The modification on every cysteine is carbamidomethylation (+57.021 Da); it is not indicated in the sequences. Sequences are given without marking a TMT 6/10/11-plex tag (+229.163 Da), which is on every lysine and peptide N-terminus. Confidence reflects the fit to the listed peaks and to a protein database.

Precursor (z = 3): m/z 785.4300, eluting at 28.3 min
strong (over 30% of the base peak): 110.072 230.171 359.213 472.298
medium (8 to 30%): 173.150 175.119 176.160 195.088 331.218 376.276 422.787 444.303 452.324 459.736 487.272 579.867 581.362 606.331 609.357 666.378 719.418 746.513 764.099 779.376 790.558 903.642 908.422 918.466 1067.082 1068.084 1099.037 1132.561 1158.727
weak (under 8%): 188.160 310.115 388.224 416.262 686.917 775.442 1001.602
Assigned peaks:
y1 +K	376.276
y3 +GK	790.558
y4 +L	903.642
y4²⁺	452.324
b1 +E	359.213
b2 +I	472.298
b3 +H	609.357
b4 +G	666.378
b6 +HD	918.466
b6²⁺	459.736
b8 +VD	1132.561
y7-CH4SO	1158.727
a1	331.218
a2	444.303
a3	581.362
prec-CH4SO³⁺	764.099
HG internal	195.088
GHD internal	310.115
imm. H	110.072
whole tag	230.171
Top candidate: EIHGHDVDGM(ox)DLGKK
Conf.: 99%
Molecular formula: C93[13C]12H171N24[15N]3O31S
Calculated mass: 2353.2669 Da
Explained intensity: 68%
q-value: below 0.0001
Protein: Myozenin-2 (Myoz2, Q9JJW5)
Position in protein: 21-35
Observed mass: 2353.268 Da
Order not fixed by the main ion series: H5-D6, V7-D8, G9-D11, G13-K14

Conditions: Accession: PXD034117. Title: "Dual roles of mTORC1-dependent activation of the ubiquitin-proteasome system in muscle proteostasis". Sample from Mus musculus. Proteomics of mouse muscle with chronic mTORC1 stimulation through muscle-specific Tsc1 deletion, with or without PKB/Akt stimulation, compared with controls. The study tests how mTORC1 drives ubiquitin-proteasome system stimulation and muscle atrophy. Conditions of this sample: material: skeletal muscle. Digestion of the proteins employed trypsin. Mass spectrometer: Q Exactive HF.